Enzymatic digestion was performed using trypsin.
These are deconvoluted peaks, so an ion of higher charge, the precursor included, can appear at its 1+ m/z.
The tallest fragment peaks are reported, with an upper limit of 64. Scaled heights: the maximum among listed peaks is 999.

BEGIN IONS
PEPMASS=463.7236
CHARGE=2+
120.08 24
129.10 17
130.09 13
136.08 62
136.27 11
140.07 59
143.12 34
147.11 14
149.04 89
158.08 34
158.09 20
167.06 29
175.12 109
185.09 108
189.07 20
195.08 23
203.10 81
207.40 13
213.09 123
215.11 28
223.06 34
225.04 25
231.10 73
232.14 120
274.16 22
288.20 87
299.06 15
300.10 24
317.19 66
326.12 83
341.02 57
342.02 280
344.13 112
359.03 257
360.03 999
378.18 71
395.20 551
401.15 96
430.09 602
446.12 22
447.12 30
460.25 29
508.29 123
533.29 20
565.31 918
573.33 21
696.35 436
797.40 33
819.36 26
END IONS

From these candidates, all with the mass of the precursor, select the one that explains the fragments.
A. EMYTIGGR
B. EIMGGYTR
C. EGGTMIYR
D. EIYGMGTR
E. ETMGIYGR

Selected: E, ETMGIYGR. Counting the matched b and y ions gives 3 for A, 2 for B, 2 for C, 2 for D and 8 for E.

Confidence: confident
Explained peaks:
y5: 565.31
y3: 395.20
y6: 696.35
y4: 508.29
b2-H2O: 213.09
y2: 232.14
b3-H2O: 344.13
y1: 175.12
b4-H2O: 401.15
a2: 203.10
b2: 231.10
y3-NH3: 378.18
Imm-Y: 136.08
y7: 797.40
y2-NH3: 215.11
int. MG: 189.07
y1-NH3: 158.09